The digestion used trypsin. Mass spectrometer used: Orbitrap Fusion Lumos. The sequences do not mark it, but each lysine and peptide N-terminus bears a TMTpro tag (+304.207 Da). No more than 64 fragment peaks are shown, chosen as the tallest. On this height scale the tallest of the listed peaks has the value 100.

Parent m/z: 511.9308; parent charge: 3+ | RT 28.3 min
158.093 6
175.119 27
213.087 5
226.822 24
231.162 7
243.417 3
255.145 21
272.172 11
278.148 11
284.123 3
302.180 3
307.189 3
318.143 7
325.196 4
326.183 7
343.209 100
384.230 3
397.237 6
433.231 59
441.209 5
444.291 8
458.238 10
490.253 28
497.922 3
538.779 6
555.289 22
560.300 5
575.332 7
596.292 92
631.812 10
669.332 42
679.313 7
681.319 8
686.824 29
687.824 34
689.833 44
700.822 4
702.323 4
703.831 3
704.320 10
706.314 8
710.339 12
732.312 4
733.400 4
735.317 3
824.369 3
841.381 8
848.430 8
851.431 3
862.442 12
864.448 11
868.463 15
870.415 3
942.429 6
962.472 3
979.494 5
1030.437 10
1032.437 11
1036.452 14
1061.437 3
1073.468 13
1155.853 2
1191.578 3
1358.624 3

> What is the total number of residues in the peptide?
It contains 11 residues.

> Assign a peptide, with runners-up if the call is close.
RMTGDNPDAPR 99%

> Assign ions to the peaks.
y1-NH3+ = 158.093 | y1+ = 175.119 | int(PD) = 213.087 | b1++ = 231.162 | y2-NH3+ = 255.145 | y2+ = 272.172 | y5++ = 278.148 | int(PDA) = 284.123 | y3-H2O+ = 325.196 | y3-NH3+ = 326.183 | y3+ = 343.209 | b5++ = 433.231 | y4-NH3+ = 441.209 | y4+ = 458.238 | b6++ = 490.253 | b7++ = 538.779 | y5+ = 555.289 | b2-NH3+ = 575.332 | b8++ = 596.292 | b9++ = 631.812 | y6+ = 669.332 | b4-NH3+ = 733.400 | y8+ = 841.381 | b5-NH3+ = 848.430 | y9+ = 942.429 | b6-NH3+ = 962.472 | b6+ = 979.494 | y10+ = 1073.468 | b8+ = 1191.578

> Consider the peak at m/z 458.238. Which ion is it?
Peak at m/z 458.238, assigned y4+: the last 4 residues (DAPR), charge 1+.

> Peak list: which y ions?
y1, y2, y3, y4, y5, y6, y8, y9 and y10.